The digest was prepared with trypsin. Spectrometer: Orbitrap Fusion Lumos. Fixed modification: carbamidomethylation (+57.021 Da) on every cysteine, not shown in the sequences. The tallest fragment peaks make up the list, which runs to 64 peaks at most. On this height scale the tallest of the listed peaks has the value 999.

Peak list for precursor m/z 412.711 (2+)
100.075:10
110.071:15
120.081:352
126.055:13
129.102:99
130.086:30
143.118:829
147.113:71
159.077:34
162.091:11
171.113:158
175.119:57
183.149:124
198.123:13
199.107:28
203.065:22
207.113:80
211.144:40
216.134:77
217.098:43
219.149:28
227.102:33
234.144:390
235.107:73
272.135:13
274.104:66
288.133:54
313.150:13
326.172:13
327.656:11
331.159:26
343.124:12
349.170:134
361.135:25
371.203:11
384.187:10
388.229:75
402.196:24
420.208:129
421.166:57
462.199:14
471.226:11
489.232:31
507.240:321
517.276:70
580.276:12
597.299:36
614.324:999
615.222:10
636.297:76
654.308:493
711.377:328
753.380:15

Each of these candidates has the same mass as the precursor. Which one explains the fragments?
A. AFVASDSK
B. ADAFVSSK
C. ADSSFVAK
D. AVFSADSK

The answer is D.

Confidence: confident, 99%
Explained peaks:
y1 147.11
y2 234.14
y3 349.17
y4 420.21
y5 507.24
y6 654.31
y6^2+ 327.66
y7 753.38
b2 171.11
y1-18 129.10
y1-17 130.09
y2-18 216.13
y3-18 331.16
y4-18 402.20
y5-18 489.23
y6-18 636.30
a2 143.12
internal SA 159.08
internal DS 203.07
internal FS-28 207.11
internal FS-18 217.10
internal FS 235.11
internal SAD 274.10
internal SADS 361.14
F immonium 120.08